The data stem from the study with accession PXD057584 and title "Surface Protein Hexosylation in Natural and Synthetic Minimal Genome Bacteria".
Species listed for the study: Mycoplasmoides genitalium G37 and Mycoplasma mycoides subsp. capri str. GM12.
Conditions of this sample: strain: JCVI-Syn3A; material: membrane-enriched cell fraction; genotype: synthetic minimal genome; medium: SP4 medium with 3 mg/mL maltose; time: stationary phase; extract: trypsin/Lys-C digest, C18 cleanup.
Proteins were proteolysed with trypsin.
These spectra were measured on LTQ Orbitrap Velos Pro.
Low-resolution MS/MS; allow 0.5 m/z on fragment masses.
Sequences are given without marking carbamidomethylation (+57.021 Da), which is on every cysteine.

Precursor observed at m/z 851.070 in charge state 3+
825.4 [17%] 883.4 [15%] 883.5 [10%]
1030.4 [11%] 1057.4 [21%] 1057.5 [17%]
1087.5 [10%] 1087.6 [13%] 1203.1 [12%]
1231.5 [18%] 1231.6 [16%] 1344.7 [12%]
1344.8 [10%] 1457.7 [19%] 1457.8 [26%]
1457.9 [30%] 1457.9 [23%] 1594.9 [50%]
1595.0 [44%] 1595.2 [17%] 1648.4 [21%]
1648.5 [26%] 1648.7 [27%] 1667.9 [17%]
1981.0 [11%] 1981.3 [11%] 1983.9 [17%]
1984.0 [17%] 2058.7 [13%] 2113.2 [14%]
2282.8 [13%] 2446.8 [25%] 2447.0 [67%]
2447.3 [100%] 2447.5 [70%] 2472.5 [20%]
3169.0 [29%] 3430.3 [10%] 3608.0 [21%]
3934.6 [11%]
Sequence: NNHEVLVESGAGLGSGFSDLEYEK
Confidence: fairly confident, 90%
Mods: none
Molecular formula: C110H167N29O41
Theoretical neutral mass: 2550.1874 Da
Intensity explained: 14%
Backbone bonds with an ion: 8 of 23
Protein match: Alanine dehydrogenase (ald, A0AAE2JTL9)
Position in protein: 29-52
Stretches of unproven order: N1-G12, G14-S15, S18-L20, Y22-E23
What each peak is: 883.4 y7, 1030.4 y8, 1057.4 b21^2, 1087.6 y9, 1203.1 b23^2, 1231.5 y11, 1344.7 y12, 1984.0 b20, 2113.2 b21